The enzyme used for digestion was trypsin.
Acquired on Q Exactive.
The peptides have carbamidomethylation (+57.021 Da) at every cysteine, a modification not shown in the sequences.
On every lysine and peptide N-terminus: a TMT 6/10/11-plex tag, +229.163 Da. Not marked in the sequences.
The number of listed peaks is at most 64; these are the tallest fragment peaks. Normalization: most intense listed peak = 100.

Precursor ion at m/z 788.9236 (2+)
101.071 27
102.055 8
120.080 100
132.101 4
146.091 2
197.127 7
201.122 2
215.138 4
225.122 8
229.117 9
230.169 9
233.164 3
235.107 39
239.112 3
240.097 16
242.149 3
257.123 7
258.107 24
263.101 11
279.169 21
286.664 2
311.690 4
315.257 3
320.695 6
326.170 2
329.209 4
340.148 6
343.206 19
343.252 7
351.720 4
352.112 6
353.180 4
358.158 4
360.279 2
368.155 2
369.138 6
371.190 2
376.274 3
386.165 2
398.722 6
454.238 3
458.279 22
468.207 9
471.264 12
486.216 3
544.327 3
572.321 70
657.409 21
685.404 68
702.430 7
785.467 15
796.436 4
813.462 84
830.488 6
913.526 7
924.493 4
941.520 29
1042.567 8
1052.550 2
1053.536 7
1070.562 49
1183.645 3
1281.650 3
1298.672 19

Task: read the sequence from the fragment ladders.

Given a precursor m/z of 788.9236 and a charge of 2+, the neutral mass equals 1575.833 Da.

b series read N-terminus first; origin at a proton (1.007):
b1 343.252: +342.245 = L/I with the terminal +229.16
b2 458.279: +115.027 = D
b3 572.321: +114.042 = N
b4 685.404: +113.083 = L/I
b5 813.462: +128.058 = Q
b6 941.520: +128.058 = Q
b7 1070.562: +129.042 = E
b8 1183.645: +113.083 = L/I
b9 1298.672: +115.027 = D
MH+ minus water minus the last b ion: 260.16 = tentatively F + L/I, order unknown

Together the steps give LDNLQQELD[260.16 Da], with each open stretch written as its mass. L is written for L/I.

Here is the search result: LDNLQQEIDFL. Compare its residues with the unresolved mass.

260.16: FL, 260.152 by calculation
The peptide's calculated mass is 1575.835 Da.

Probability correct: 0.99
Peak annotations: {"101.07": "immonium Q", "102.06": "immonium E", "120.08": "immonium F", "132.10": "y1", "201.12": "internal ID-CO", "229.12": "internal ID", "230.17": "tag ion", "235.11": "internal DF-CO", "240.10": "internal QE-H2O", "242.15": "internal LQ", "257.12": "internal QQ", "258.11": "internal QE", "263.10": "internal DF", "279.17": "y2", "315.26": "a1", "340.15": "internal EID-H2O", "343.25": "b1", "353.18": "internal QEI-H2O", "358.16": "internal EID", "368.16": "internal QQE-H2O", "371.19": "internal QEI", "386.17": "internal QQE", "458.28": "b2", "486.22": "internal QEID", "544.33": "a3", "572.32": "b3", "657.41": "a4", "685.40": "b4", "785.47": "a5", "796.44": "b5-NH3", "813.46": "b5", "913.53": "a6", "924.49": "b6-NH3", "941.52": "b6", "1042.57": "a7", "1052.55": "b7-H2O", "1053.54": "b7-NH3", "1070.56": "b7", "1183.65": "b8", "1281.65": "b9-NH3", "1298.67": "b9"}